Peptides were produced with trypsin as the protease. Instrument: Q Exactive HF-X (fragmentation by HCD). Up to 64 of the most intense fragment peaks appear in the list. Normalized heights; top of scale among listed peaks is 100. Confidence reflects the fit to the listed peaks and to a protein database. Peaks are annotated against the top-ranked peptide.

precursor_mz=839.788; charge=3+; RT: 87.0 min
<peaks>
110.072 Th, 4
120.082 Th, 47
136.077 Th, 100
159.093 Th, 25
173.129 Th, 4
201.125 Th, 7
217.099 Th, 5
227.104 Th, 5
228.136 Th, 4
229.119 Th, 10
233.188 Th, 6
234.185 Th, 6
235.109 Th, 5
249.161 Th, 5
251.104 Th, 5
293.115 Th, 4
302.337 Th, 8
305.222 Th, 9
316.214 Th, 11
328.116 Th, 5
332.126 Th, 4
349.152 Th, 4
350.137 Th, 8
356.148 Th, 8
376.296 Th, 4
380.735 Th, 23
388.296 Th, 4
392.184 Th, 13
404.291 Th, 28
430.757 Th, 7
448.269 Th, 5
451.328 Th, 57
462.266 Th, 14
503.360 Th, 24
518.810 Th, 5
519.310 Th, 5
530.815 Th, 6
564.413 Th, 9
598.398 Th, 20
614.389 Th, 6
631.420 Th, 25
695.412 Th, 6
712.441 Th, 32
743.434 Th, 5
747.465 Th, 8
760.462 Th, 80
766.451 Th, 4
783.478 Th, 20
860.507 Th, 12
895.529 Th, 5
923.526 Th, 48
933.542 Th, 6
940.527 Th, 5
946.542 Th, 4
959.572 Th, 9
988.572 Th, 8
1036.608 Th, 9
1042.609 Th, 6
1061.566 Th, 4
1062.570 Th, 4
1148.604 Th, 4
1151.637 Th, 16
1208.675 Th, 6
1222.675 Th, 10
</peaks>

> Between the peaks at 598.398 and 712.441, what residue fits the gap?
Taking the difference yields 114.043, in agreement with asparagine (N), residue mass 114.043.

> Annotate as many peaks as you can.
y1 (451.328); y2 (598.398); y3 (712.441); y4 (783.478); y5 (946.542); y6 (1061.566); y7 (1148.604); b1 (404.291); b2 (503.360); b3 (631.420); b4 (760.462); b5 (923.526); b6 (1036.608); b7 (1151.637); b8 (1222.675); y3-NH3 (695.412); y4-NH3 (766.451); b3-NH3 (614.389); b4-NH3 (743.434); a1 (376.296); a5 (895.529); internal ID-CO (201.125); internal FS-H2O (217.099); internal VQ (228.136); internal ID (229.119); internal FS (235.109); internal EY (293.115); internal FSD-H2O (332.126); internal YAN (349.152); internal FSD (350.137); internal YID (392.184); immonium F (120.082); immonium Y (136.077); y6 M+1 (1062.570)

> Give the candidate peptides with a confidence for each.
- [TMTpro]-VVQEYIDAFSDYANFK[TMTpro] [confident, 99%]